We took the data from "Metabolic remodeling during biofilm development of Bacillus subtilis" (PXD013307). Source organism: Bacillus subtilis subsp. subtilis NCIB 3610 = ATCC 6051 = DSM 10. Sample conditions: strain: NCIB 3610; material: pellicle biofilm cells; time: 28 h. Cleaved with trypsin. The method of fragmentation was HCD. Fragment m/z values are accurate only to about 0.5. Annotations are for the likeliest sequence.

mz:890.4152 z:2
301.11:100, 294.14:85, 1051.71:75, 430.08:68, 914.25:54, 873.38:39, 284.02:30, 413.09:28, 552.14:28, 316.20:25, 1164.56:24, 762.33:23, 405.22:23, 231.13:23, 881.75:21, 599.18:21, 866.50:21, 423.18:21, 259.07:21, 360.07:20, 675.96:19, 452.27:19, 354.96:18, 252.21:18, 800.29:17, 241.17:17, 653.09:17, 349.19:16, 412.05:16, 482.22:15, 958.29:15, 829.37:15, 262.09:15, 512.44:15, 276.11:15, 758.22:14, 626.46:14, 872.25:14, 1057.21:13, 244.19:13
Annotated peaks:
294.14 y2
423.18 y3
552.14 y4
800.29 y6
914.25 y7
1164.56 y9
626.46 y10(2+)
675.96 y11(2+)
301.11 b3
430.08 b4
866.50 b8
276.11 y2-H2O
405.22 y3-H2O
284.02 b3-NH3
412.05 b4-H2O
413.09 b4-NH3
599.18 b6-NH3
Likeliest peptide: NGEEVSLHNFTEEFK - very high
Mods: none
Monoisotopic mass: 1778.8111 Da
Error: +2.6 ppm
Intensity explained: 55%
Source protein: Uncharacterized protein YqxJ (yqxJ, P24809)
Protein positions: 67-81
Species: Bacillus subtilis
Precursor neutral mass: 1778.816 Da
Residues the ladder does not order: N1-E3, L7-H8, F10-T11, F14-K15